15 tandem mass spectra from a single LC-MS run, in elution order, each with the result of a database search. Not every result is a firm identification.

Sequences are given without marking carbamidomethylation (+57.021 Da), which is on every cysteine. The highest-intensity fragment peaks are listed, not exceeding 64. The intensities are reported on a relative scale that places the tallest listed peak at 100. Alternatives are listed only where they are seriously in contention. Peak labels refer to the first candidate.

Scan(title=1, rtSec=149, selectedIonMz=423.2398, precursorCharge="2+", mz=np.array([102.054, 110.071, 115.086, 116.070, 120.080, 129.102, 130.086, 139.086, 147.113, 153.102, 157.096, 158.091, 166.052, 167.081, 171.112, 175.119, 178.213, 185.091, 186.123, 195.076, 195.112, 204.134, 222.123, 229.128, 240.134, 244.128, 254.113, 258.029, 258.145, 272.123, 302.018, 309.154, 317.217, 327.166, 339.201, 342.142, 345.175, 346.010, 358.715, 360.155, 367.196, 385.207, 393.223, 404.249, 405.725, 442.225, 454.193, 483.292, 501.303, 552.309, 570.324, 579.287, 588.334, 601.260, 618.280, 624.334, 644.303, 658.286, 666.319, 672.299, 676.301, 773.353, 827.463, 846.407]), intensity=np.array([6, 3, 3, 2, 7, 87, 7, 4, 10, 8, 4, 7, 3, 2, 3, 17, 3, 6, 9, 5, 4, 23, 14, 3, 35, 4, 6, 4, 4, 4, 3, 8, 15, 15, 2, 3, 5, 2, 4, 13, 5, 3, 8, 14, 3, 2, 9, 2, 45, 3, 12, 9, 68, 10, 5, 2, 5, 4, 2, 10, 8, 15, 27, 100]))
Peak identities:
- 147.113: y(1)
- 204.134: y(2)
- 317.217: y(3)
- 404.249: y(4)
- 501.303: y(5)
- 588.334: y(6)
- 358.715: y(7) 2+
- 258.145: b(2)
- 345.175: b(3)
- 442.225: b(4)
- 129.102: y(1)-H2O
- 130.086: y(1)-NH3
- 186.123: y(2)-H2O
- 483.292: y(5)-H2O
- 570.324: y(6)-H2O
- 240.134: b(2)-H2O
- 327.166: b(3)-H2O
- 624.334: b(6)-H2O
- 102.054: a(1)
- 254.113: SPS-H2O internal
- 272.123: SPS internal
- 385.207: SPSL internal
ID: EKSPSLGK [very high]
Explained intensity: 51%
Bonds covered: 7 of 7
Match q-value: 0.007
Observed mass: 844.465 Da

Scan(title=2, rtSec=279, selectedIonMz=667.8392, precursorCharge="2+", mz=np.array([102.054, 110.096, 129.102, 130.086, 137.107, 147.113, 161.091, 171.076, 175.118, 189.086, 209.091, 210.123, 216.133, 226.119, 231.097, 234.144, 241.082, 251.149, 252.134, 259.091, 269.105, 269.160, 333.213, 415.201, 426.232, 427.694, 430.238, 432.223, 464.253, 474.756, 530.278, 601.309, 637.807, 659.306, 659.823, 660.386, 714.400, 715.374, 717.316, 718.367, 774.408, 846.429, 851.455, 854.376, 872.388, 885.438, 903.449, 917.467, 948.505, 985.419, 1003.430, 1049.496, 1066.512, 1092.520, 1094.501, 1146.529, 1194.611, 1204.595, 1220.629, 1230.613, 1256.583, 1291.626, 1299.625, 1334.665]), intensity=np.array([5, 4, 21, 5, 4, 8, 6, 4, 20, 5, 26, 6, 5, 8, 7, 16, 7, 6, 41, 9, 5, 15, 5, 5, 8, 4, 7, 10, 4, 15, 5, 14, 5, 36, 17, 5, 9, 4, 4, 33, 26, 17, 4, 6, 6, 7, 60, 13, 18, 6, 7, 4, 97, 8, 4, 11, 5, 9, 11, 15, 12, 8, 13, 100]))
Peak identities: no ion series assigned
ID: unassigned
Observed mass: 1333.664 Da

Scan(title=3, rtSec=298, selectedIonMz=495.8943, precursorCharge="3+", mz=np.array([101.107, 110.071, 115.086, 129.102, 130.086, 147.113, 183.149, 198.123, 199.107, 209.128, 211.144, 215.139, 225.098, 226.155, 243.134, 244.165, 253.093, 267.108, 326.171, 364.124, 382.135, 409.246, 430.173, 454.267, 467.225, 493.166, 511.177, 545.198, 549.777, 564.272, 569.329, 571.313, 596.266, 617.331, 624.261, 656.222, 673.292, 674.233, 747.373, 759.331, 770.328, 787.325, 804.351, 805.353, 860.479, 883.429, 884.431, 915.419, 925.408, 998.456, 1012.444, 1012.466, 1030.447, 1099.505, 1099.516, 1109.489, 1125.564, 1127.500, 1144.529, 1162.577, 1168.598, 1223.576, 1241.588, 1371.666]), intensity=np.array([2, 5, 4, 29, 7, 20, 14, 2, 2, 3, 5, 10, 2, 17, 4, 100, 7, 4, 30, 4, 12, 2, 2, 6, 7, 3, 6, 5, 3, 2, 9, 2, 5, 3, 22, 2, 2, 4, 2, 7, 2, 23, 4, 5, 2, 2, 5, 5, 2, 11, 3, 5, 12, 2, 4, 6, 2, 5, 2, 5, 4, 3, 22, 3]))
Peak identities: no ion series assigned
ID: no reliable match
Observed mass: 1484.661 Da
A peptide near this m/z would explain some peaks: LEDHEYKPLDPK, charge 3, m/z 495.25; its peaks: y(1) 147.113, b(2) 243.134, y(2) 244.165, y(5) 569.329, b(5) 624.261, b(6) 787.325, b(7) 915.419, b(8) 1012.466, b(9) 1125.564

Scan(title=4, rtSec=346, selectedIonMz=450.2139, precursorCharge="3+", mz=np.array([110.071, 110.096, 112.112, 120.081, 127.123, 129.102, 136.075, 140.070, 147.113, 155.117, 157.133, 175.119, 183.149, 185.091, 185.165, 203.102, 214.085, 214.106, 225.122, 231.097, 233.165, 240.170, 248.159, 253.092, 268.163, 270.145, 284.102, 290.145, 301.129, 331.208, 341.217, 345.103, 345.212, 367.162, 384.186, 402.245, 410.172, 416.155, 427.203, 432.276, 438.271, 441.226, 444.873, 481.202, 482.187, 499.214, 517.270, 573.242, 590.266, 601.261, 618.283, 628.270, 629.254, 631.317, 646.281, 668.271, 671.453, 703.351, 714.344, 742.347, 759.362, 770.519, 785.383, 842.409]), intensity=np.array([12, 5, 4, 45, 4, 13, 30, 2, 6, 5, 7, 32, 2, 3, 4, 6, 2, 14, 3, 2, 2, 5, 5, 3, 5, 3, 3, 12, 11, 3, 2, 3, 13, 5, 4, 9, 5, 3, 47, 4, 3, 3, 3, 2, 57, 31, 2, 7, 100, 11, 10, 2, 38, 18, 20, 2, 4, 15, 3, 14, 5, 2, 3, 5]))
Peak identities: no ion series assigned
ID: no reliable match
Observed mass: 1347.620 Da

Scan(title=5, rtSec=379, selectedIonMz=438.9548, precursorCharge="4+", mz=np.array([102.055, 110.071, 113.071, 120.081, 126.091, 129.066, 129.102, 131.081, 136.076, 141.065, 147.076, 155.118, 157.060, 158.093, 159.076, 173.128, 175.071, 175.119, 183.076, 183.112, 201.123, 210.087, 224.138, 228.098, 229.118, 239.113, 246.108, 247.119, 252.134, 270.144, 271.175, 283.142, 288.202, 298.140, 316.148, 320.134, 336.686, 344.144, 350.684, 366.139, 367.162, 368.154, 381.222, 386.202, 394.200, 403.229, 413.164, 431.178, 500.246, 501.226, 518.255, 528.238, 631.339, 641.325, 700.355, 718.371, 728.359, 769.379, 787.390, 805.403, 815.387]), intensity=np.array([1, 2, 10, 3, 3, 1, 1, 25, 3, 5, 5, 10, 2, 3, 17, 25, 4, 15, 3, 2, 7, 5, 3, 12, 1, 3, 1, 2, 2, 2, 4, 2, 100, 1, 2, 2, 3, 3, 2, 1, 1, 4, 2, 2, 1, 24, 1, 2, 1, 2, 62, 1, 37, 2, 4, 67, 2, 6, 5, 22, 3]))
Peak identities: no ion series assigned
ID: unidentified
Observed mass: 1751.790 Da

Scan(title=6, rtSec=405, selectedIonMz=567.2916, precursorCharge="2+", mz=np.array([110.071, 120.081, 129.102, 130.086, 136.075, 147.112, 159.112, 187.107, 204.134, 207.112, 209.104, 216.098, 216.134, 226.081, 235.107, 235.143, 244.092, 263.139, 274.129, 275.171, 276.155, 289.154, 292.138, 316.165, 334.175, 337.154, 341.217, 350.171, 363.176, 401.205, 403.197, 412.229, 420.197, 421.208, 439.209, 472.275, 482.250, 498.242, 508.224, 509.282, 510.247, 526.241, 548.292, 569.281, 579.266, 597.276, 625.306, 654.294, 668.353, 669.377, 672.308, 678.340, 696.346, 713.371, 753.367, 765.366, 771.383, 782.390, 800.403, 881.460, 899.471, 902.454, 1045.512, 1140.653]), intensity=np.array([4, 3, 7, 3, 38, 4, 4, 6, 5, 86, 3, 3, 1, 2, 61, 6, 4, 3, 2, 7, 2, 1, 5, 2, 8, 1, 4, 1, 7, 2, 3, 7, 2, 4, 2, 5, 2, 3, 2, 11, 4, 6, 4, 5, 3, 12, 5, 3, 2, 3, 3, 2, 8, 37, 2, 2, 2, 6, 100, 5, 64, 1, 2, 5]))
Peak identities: no ion series assigned
ID: no confident match
Observed mass: 1132.569 Da

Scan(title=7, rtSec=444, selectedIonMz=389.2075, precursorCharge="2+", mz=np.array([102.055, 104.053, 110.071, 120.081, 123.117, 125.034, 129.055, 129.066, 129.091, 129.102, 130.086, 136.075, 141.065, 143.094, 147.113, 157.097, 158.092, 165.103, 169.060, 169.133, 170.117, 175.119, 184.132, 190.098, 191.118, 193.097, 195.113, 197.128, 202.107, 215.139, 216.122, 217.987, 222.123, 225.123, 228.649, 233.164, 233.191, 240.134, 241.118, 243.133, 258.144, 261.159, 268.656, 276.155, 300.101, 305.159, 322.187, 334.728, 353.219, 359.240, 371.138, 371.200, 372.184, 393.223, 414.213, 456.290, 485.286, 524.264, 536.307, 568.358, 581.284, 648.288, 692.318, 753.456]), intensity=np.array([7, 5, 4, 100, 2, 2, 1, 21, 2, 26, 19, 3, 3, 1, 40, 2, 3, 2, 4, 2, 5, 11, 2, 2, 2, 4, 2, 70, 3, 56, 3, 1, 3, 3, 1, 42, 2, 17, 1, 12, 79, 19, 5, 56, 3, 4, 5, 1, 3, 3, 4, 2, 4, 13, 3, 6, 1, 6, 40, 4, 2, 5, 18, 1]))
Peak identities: no ion series assigned
ID: unidentified
Observed mass: 776.400 Da

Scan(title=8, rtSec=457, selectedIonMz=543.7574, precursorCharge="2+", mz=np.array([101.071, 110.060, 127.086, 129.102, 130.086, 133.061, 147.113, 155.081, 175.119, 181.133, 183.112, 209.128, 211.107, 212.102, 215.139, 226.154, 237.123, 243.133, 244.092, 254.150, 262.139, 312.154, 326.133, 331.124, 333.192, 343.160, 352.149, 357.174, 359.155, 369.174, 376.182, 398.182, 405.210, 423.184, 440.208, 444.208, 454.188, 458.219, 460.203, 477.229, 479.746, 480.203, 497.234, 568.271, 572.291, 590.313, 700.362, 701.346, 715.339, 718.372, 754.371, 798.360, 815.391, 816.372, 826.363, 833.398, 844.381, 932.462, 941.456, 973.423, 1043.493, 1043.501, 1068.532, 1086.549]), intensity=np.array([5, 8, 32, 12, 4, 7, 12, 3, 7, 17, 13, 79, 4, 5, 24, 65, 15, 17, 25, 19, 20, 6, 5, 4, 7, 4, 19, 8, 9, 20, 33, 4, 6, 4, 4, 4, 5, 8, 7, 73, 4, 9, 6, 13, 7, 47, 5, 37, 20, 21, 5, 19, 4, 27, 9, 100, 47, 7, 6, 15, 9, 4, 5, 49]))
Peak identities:
- 175.119: y(1)
- 405.210: y(3)
- 568.271: y(4)
- 715.339: y(5)
- 844.381: y(6)
- 973.423: y(7)
- 243.133: b(2)
- 826.363: y(6)-H2O
- 215.139: a(2)
ID: LEEFYTER [high]
Explained intensity: 14%
Bonds covered: 6 of 7
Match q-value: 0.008
Observed mass: 1085.500 Da

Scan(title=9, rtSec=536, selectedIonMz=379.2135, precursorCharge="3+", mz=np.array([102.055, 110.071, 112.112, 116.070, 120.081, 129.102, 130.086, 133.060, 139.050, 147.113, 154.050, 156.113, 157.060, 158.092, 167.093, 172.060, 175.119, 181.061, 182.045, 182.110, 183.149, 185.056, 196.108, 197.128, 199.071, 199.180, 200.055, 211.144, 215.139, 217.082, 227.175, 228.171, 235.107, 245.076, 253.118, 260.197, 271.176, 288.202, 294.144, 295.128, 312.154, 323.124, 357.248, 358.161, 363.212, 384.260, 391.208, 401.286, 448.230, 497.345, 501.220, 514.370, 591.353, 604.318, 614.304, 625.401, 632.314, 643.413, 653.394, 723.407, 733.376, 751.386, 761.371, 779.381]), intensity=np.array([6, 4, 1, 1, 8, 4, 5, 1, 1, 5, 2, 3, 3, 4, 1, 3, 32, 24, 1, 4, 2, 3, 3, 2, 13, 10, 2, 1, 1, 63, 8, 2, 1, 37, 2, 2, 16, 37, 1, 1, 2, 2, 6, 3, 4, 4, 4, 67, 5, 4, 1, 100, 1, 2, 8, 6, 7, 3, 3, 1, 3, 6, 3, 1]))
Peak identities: no ion series assigned
ID: unknown
Observed mass: 1134.619 Da

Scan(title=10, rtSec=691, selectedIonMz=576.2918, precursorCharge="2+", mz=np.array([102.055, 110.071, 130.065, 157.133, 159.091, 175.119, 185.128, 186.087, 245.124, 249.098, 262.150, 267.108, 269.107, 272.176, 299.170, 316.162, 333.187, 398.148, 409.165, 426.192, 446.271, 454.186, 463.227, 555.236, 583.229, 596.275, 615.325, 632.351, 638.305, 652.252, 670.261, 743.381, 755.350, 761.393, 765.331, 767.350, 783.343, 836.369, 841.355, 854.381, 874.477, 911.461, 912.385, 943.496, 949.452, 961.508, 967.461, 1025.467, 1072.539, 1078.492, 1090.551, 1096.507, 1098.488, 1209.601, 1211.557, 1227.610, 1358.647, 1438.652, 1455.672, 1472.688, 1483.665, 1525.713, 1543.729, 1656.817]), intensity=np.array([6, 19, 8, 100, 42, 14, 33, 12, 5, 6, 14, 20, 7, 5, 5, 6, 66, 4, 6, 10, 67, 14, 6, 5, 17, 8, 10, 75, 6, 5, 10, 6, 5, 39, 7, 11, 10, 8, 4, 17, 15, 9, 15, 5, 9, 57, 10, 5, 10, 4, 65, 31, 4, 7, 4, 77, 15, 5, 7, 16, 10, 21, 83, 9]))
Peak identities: no ion series assigned
ID: no confident match
Observed mass: 1150.569 Da

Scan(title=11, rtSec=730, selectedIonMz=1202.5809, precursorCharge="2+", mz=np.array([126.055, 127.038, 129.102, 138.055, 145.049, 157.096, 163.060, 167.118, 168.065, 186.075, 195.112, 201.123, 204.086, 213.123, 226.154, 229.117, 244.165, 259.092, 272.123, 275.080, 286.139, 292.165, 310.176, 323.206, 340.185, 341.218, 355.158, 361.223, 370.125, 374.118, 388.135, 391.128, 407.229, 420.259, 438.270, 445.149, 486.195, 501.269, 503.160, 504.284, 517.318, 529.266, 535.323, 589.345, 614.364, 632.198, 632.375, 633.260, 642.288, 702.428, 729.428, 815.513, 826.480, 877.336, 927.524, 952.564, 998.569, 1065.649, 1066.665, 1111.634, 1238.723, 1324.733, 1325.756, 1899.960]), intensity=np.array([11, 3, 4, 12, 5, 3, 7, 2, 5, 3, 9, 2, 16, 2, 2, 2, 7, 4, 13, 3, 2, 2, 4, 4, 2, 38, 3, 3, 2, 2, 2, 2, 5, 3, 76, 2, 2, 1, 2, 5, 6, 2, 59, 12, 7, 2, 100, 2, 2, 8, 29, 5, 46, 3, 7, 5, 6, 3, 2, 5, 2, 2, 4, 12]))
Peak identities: no ion series assigned
ID: no peptide assigned
Observed mass: 2403.147 Da

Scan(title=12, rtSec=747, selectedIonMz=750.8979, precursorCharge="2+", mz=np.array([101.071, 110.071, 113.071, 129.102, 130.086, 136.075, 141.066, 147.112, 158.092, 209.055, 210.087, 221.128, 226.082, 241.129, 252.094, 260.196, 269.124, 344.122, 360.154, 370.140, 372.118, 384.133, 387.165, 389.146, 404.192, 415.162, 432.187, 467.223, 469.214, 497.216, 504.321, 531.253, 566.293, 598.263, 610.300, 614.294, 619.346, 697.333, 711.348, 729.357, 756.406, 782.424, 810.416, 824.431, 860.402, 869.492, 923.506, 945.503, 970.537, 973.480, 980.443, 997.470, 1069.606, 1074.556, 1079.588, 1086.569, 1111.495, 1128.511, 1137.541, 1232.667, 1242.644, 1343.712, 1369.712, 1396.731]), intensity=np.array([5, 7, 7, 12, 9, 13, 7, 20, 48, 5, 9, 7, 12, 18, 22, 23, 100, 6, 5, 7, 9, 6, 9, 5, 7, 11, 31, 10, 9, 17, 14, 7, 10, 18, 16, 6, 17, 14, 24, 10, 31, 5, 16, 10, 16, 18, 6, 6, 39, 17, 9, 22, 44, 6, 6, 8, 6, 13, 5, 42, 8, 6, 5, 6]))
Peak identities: no ion series assigned
ID: unassigned
Observed mass: 1499.781 Da

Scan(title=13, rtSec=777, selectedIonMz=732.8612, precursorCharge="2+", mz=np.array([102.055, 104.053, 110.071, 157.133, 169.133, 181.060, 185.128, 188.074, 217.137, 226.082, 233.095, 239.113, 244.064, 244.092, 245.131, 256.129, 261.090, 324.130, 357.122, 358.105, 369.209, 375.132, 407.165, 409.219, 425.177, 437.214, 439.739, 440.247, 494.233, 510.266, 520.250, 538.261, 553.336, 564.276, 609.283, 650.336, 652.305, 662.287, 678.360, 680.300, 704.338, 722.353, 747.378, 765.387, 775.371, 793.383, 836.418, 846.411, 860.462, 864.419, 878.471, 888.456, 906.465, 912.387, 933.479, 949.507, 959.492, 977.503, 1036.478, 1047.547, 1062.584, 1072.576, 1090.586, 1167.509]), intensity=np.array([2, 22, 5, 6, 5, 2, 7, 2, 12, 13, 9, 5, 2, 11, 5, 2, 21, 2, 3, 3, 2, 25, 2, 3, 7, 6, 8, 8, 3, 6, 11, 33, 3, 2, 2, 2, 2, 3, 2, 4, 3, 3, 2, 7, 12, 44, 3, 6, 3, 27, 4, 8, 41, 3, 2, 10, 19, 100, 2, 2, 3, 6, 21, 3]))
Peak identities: no ion series assigned
ID: no reliable match
Observed mass: 1463.708 Da

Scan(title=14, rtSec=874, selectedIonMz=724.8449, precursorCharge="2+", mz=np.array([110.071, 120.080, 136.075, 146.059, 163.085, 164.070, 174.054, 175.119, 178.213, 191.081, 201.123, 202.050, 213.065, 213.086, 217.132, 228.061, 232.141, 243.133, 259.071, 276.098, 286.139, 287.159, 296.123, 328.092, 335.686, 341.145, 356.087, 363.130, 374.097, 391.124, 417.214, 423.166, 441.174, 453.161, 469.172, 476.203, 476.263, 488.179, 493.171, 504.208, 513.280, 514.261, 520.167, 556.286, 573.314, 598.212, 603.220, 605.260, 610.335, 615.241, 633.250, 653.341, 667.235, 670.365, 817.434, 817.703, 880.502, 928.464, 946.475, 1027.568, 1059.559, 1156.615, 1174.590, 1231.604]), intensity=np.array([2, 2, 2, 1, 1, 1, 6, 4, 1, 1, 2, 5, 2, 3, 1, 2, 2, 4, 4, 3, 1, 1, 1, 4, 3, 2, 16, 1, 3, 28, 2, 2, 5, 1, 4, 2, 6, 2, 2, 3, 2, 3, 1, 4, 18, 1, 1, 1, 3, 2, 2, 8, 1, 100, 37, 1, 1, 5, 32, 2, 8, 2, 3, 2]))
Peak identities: no ion series assigned
ID: unassigned
Observed mass: 1447.675 Da

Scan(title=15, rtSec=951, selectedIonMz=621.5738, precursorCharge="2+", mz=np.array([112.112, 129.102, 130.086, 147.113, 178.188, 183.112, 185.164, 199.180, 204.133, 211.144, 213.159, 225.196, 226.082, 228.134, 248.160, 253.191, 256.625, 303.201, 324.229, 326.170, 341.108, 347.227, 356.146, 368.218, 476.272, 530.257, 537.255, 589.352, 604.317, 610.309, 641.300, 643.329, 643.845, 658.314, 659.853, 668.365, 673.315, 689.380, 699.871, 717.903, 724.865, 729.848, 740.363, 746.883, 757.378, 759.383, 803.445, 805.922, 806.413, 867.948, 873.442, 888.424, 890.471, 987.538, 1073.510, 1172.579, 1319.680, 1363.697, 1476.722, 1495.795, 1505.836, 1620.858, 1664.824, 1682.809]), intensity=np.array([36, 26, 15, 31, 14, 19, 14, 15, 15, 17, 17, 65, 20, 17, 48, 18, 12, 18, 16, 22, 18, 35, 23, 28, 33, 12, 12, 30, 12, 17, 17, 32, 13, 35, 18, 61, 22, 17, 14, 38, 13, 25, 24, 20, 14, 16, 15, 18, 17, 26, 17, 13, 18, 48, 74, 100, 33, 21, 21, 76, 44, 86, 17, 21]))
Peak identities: no ion series assigned
ID: none found
Observed mass: 1241.133 Da

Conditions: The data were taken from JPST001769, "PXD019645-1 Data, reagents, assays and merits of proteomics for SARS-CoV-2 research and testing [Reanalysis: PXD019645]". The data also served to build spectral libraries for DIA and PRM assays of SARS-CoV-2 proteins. Protein digestion was performed with trypsin. The mass spectrometer was Orbitrap Fusion Lumos.